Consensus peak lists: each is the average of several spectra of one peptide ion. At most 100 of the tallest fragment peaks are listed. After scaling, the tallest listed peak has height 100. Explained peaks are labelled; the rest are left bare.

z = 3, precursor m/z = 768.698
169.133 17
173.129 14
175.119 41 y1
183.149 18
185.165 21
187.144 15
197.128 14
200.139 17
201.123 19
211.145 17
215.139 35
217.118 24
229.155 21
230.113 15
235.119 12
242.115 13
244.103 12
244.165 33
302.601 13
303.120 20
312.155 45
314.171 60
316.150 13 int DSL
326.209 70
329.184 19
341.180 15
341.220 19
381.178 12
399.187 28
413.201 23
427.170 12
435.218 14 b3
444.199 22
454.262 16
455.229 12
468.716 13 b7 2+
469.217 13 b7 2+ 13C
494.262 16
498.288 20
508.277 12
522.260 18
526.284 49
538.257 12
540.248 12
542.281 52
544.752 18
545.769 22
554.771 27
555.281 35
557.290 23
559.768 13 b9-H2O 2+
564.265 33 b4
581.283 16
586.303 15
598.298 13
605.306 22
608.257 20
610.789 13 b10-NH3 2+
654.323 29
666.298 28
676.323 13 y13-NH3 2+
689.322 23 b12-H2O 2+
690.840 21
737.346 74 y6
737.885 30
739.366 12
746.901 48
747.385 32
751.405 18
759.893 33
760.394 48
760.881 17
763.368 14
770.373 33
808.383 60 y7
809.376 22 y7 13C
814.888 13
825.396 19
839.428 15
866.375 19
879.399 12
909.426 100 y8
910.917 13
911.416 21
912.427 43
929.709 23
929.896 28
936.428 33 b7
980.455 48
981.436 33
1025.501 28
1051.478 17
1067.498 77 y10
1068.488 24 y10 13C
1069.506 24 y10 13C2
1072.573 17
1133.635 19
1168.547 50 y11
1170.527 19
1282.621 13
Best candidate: RFMEKEDSLTSATAAQMMTR
Chance of being right: 0.99
Modifications: none | Formula: C94H158N28O33S3 | Theoretical neutral mass: 2303.0708 Da | Bond coverage: 9 of 19

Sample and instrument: Source organism: Escherichia coli. The method of fragmentation was HCD.